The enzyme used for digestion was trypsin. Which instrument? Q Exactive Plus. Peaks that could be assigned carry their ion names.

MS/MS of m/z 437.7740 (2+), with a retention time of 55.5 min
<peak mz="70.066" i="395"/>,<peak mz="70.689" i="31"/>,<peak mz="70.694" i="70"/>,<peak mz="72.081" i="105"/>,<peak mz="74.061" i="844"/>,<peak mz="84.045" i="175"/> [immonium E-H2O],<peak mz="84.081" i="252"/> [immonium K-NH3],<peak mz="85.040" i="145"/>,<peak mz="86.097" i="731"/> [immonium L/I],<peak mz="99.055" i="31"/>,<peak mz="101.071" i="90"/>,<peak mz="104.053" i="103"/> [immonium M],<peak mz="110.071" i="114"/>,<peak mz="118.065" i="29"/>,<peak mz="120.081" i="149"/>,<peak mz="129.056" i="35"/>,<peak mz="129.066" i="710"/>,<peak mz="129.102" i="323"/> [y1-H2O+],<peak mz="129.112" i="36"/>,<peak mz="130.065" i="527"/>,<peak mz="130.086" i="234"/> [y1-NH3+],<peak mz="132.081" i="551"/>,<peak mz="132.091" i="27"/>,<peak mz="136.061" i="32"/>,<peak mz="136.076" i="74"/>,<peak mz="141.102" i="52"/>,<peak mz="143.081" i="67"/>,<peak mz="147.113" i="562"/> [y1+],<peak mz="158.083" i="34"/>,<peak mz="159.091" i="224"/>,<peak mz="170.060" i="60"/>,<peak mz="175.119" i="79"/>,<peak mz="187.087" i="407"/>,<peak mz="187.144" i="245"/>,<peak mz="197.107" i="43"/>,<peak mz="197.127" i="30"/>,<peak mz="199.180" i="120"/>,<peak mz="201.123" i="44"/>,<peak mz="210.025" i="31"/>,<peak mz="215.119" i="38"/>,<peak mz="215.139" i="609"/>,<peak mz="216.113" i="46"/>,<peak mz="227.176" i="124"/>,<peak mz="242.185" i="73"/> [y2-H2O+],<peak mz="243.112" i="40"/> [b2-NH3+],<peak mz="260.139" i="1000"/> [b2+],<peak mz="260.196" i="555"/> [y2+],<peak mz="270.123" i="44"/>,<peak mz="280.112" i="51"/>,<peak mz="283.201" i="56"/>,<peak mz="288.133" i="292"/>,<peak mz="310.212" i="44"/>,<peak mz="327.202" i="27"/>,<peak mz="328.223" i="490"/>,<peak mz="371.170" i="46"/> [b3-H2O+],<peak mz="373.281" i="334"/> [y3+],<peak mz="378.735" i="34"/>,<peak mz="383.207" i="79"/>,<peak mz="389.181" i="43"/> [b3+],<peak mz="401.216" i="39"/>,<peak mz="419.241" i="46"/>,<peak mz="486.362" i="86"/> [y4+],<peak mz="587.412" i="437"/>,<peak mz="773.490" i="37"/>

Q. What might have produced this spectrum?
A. KMELLLK
Confidence: strong, 95%

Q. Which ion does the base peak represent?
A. The ion at m/z 260.139 is b2+, corresponding to the first 2 residues (KM), charge 1+.

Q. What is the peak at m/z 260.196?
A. You are looking at y2+ at m/z 260.196, which corresponds to the last 2 residues (LK), charge 1+.